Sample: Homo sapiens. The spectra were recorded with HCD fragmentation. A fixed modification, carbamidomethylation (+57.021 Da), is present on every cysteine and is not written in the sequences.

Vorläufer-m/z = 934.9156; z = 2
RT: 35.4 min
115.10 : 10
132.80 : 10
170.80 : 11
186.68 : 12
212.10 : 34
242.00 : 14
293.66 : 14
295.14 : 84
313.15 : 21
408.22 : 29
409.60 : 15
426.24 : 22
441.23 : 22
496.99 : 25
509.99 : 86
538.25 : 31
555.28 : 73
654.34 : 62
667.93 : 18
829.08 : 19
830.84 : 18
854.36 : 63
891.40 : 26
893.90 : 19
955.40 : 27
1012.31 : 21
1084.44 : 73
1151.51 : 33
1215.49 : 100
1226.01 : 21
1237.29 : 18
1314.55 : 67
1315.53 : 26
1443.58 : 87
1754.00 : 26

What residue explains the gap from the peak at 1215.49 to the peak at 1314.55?
The residue mass of valine (V) is 99.07, which matches the gap of 99.06.

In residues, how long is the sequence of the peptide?
A total of 16 residues.

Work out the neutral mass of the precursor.
1867.817 Da, i.e. (m/z − 1.00728) × 2.

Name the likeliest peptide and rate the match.
NPTLEVMETSSEM(ox)QEK
Match confidence: secure

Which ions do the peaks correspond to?
* 212.10 = b2
* 295.14 = b3-H2O
* 313.15 = b3
* 408.22 = b4-H2O
* 426.24 = b4
* 441.23 = PTLE internal
* 538.25 = b5-NH3
* 555.28 = b5
* 654.34 = b6
* 854.36 = y7
* 891.40 = y8-CH4SO
* 955.40 = y8
* 1084.44 = y9
* 1215.49 = y10
* 1314.55 = y11
* 1443.58 = y12